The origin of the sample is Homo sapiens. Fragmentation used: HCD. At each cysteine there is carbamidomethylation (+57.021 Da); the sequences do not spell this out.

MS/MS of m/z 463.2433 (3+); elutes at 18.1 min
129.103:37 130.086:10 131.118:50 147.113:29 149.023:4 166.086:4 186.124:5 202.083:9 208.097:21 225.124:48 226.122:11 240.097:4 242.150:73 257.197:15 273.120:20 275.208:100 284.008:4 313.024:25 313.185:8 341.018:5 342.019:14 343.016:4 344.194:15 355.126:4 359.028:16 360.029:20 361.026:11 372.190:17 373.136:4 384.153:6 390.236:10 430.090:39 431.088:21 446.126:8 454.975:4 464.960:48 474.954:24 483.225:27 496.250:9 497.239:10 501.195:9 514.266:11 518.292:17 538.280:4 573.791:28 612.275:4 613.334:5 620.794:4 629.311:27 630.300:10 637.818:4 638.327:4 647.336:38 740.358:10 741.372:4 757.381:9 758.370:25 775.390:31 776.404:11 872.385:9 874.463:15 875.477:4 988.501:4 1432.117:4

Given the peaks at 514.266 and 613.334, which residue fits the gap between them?
The residue mass of valine (V) is 99.068, which matches the gap of 99.068.

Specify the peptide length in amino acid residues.
12 residues.

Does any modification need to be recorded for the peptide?
No, none.

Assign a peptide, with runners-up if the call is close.
IQASNVQEQDKK (0.99)

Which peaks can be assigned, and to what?
mz,ion
129.103,y_1-H2O
130.086,y_1-NH3
147.113,y_1
202.083,int SN
225.124,b_2-NH3
242.150,b_2
257.197,y_2-H2O
273.120,int ASN
275.208,y_2
313.185,b_3
355.126,int EQD-H2O
372.190,int QDK
373.136,int EQD
390.236,y_3
496.250,b_5-H2O
497.239,b_5-NH3
501.195,int QEQD
514.266,b_5
518.292,y_4
538.280,y_9^2
573.791,y_10^2
613.334,b_6
629.311,y_11-NH3^2
630.300,y_5-NH3
637.818,y_11^2
647.336,y_5
757.381,y_6-H2O
758.370,y_6-NH3
775.390,y_6
874.463,y_7
988.501,y_8

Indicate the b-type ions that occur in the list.
b2, b3, b5 and b6.

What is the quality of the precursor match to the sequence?
The calculated m/z is 463.2440, so the error is -1.6 ppm.